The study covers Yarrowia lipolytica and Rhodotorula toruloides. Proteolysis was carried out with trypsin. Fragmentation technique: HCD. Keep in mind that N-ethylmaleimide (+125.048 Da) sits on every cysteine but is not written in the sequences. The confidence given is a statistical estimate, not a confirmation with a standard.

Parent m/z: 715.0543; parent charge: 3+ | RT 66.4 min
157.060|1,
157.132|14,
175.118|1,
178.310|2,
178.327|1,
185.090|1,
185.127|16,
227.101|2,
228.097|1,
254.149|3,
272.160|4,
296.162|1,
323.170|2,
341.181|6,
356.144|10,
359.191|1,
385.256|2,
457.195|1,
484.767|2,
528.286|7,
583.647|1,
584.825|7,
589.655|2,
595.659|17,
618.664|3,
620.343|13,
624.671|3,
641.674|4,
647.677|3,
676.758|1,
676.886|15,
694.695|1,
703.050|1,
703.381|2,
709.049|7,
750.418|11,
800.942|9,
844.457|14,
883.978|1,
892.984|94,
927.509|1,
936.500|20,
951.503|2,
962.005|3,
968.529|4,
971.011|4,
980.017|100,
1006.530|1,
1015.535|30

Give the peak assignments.
175.12 [y1 +R], 385.26 [y3 +PL], 968.53 [y8], 484.77 [y8²⁺], 528.29 [y9²⁺ +S], 584.83 [y10²⁺ +L], 620.34 [y11²⁺ +A], 676.89 [y12²⁺ +L], 750.42 [y13²⁺ +F], 800.94 [y14²⁺ +T], 844.46 [y15²⁺ +S], 892.98 [y16²⁺ +P], 936.50 [y17²⁺ +S], 624.67 [y17³⁺], 980.02 [y18²⁺ +S], 1015.54 [y19²⁺ +A], 185.13 [b2 +LA], 272.16 [b3 +S], 359.19 [b4 +S], 951.50 [y8-NH3], 883.98 [y16-H2O²⁺], 971.01 [y18-H2O²⁺], 1006.53 [y19-H2O²⁺], 254.15 [b3-H2O], 341.18 [b4-H2O], 157.13 [a2], 709.05 [precursor-H2O³⁺], 185.09 [internal SP]

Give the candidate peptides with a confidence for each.
LASSPSTFLALSPSNERPLR, 99%